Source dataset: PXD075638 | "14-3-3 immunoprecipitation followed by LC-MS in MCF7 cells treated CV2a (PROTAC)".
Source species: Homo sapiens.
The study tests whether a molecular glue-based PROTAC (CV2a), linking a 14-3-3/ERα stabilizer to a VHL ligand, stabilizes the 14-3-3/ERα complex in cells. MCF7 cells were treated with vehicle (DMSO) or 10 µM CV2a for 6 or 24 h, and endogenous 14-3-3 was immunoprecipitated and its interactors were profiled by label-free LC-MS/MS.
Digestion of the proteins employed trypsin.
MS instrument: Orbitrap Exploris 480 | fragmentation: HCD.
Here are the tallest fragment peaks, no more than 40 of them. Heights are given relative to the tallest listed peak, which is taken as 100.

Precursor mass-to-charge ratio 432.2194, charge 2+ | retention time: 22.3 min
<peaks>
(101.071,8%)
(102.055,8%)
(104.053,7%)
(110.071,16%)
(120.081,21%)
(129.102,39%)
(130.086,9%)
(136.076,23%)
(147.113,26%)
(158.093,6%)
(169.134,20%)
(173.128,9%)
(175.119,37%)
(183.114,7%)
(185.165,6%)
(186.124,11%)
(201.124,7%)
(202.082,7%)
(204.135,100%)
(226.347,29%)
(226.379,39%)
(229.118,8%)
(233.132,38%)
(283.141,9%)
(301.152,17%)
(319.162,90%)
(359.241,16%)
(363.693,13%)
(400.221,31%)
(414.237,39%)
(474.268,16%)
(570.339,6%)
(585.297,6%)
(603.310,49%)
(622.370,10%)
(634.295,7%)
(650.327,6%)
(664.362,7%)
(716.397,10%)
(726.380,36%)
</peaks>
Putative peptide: M(+15.99)IEDAIR [firm, 99%]
Modifications: oxidation on M1
Formula: C35H62N10O13S
Theoretical neutral mass: 862.4219 Da
Cleavages seen: 5 of 6
Protein's organism: Homo sapiens
Neutral mass: 862.424 Da
Stretches of unproven order: A5-I6
Peak annotations:
603.310 → y5+
233.132 → a2+
175.119 → y1+
400.221 → parent-CH4SO++
359.241 → y3+
474.268 → y4+
716.397 → y6+
102.055 → Imm-E
104.053 → Imm-M
158.093 → y1-NH3+
585.297 → y5-H2O+